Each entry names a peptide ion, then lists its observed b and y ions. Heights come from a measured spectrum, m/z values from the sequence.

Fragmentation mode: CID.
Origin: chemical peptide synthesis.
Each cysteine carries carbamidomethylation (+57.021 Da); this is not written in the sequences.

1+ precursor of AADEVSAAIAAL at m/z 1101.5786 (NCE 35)
486.219 1 b5
529.334 1 y6
616.366 2 y7
644.289 4 b7
715.326 16 b8
828.410 43 b9
899.447 61 b10
970.484 100 b11

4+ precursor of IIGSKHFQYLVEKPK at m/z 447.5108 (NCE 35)
227.175 4 b2
371.229 4 b4
372.261 1 y3
384.553 1 y9^3
430.240 1 y10^3
438.763 2 y7^2
501.303 3 y4
502.792 1 y8^2
515.293 8 b13^3
520.956 100 y13^3
558.651 21 y14^3
576.327 1 y9^2
594.332 3 b10^2
600.372 3 y5
644.856 1 y10^2

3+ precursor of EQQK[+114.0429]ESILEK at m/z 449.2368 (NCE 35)
147.113 6 y1
195.123 2 y3^2
251.665 6 y4^2
258.108 9 b2
276.155 13 y2
295.181 13 y5^2
314.656 6 b4^2
359.703 4 y6^2
379.177 10 b5^2
386.167 4 b3
389.239 86 y3
422.693 7 b6^2
479.235 6 b7^2
480.772 60 y7^2
502.324 44 y4
535.777 22 b8^2
544.801 12 y8^2
589.356 100 y5
600.299 4 b9^2
608.830 1 y9^2
628.305 1 b4
718.398 40 y6
757.348 1 b5

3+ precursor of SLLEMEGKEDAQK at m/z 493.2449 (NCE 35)
173.608 9 y3^2
201.123 7 b2
314.207 1 b3
388.201 1 y7^2
518.242 3 y9^2
582.764 12 y10^2
639.306 100 y11^2

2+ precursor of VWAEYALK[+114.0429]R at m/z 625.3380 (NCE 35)
286.155 37 b2
357.192 16 b3
382.724 2 y5^2
417.257 33 y2
447.246 1 y6^2
482.764 8 y7^2
486.235 15 b4
530.341 35 y3
538.282 1 b8^2
575.804 30 y8^2
601.378 45 y4
649.298 9 b5
720.335 14 b6
764.441 50 y5
833.419 13 b7
893.484 35 y6
964.521 100 y7
1075.557 16 b8

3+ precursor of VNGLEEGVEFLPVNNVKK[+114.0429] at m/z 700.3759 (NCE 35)
214.119 3 b2
261.156 5 y1
271.140 2 b3
358.706 1 y5^2
384.224 2 b4
389.251 6 y2
456.767 63 y7^2
488.319 4 y3
513.267 9 b5
586.843 4 y9^2
602.362 6 y4
642.309 5 b6
651.364 11 y10^2
716.405 16 y5
729.409 9 y12^2
793.930 16 y13^2
798.399 5 b8
815.473 6 y6
858.452 20 y14^2
912.526 76 y7
914.994 12 y15^2
919.986 1 b17^2
927.442 11 b9
943.505 100 y16^2
1000.526 11 y17^2
1025.610 2 y8
1074.510 20 b10
1172.679 2 y9
1187.594 11 b11

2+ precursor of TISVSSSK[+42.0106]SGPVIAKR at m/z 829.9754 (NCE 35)
302.171 4 b3
303.214 5 y2
374.251 24 y3
401.239 3 b4
414.259 2 y8^2
487.335 17 y4
488.271 5 b5
499.311 3 y9^2
537.277 1 b11^2
542.827 6 y10^2
575.304 1 b6
586.404 9 y5
586.812 3 b12^2
629.859 30 y12^2
643.354 2 b13^2
662.336 2 b7
679.394 24 y13^2
683.456 33 y6
722.910 100 y14^2
740.478 53 y7
779.452 4 y15^2
919.473 3 b9
976.495 2 b10
997.615 30 y9
1084.647 33 y10
1171.679 36 y11
1172.616 12 b12
1258.711 56 y12
1285.700 6 b13
1356.737 3 b14
1357.780 4 y13
1444.812 11 y14
1484.832 2 b15

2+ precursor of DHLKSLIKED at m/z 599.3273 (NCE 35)
253.093 28 b2
263.087 4 y2
366.177 27 b3
391.182 22 y3
468.287 19 b8^2
473.284 1 y8^2
494.272 5 b4
504.266 8 y4
532.809 66 b9^2
541.814 100 y9^2
581.304 9 b5
617.350 3 y5
694.388 7 b6
704.383 18 y6
807.472 46 b7
832.477 28 y7
935.567 12 b8
945.562 22 y8

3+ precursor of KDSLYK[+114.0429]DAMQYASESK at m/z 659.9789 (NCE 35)
225.613 2 y4^2
234.145 17 y2
244.129 15 b2
261.132 6 y5^2
304.158 3 b5^2
331.161 6 b3
342.664 23 y6^2
363.187 6 y3
406.693 14 y7^2
425.227 10 b6^2
444.245 15 b4
450.219 28 y4
472.213 23 y8^2
482.740 21 b7^2
507.732 2 y9^2
518.259 19 b8^2
521.257 47 y5
565.245 5 y10^2
583.779 31 b9^2
607.309 51 b5
647.808 66 b10^2
684.320 100 y6
686.314 15 y11^2
729.340 34 b11^2
764.859 19 b12^2
767.846 26 y12^2
808.375 19 b13^2
812.378 70 y7
824.388 10 y13^2
849.446 10 b6
867.904 27 y14^2
872.896 15 b14^2
916.412 21 b15^2
925.417 66 y15^2
943.419 55 y8
964.473 14 b7
1014.456 14 y9
1035.510 20 b8
1129.483 11 y10
1166.551 5 b9
1294.610 2 b10

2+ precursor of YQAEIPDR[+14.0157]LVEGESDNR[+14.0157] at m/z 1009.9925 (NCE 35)
292.129 2 b2
303.178 34 y2
363.166 1 b3
492.209 6 b4
505.237 12 y4
601.810 51 y10^2
605.293 4 b5
634.279 1 y5
659.323 2 y11^2
691.301 40 y6
693.357 2 b12^2
707.850 8 y12^2
764.392 30 y13^2
817.373 2 b7
820.343 6 y7
828.913 3 y14^2
864.432 7 y15^2
919.412 9 y8
928.461 3 y16^2
987.489 7 b8
1032.496 10 y9
1100.573 2 b9
1199.642 8 b10
1202.612 9 y10
1328.684 46 b11
1385.706 4 b12
1414.692 2 y12
1514.749 22 b13
1601.781 3 b14
1716.807 100 b15
1830.850 7 b16

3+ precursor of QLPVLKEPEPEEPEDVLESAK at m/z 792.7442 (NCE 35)
242.150 2 b2
494.253 8 y9^2
547.309 1 y5
566.324 1 b10^2
646.377 2 y6
671.822 30 y12^2
695.367 3 b12^2
736.344 10 y13^2
743.893 2 b13^2
761.404 6 y7
784.870 8 y14^2
849.391 5 y15^2
890.447 1 y8
913.439 9 y16^2
969.981 3 y17^2
987.499 10 y9
1019.515 3 y18^2
1034.588 3 b9
1036.525 1 b18^2
1068.041 100 y19^2
1116.542 4 y10
1342.637 3 y12

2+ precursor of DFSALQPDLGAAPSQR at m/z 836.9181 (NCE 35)
421.172 4 b4
487.262 33 y4
506.265 3 y10^2
534.256 21 b5
558.299 13 y5
570.294 2 y11^2
626.836 2 y12^2
629.337 3 y6
662.314 33 b6
686.358 11 y7
705.870 6 y14^2
759.367 1 b7
799.442 4 y8
987.478 8 b9
1011.522 100 y10
1044.500 3 b10
1115.537 9 b11
1139.580 18 y11
1186.574 30 b12
1252.664 3 y12

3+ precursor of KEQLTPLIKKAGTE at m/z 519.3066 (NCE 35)
148.060 1 y1
258.145 2 b2
300.671 2 b5^2
317.182 3 y6^2
349.198 1 b6^2
373.724 7 y7^2
386.203 1 b3
405.740 2 b7^2
430.266 1 y8^2
478.792 22 y9^2
499.287 10 b4
505.262 20 y5
529.316 4 y10^2
585.858 10 y11^2
590.377 1 b10^2
600.335 12 b5
625.895 2 b11^2
633.357 29 y6
649.888 37 y12^2
654.406 3 b12^2
697.388 3 b6
704.930 67 b13^2
714.409 100 y13^2
746.441 18 y7
810.472 15 b7
859.525 3 y8
923.556 4 b8
956.578 13 y9
1057.625 3 y10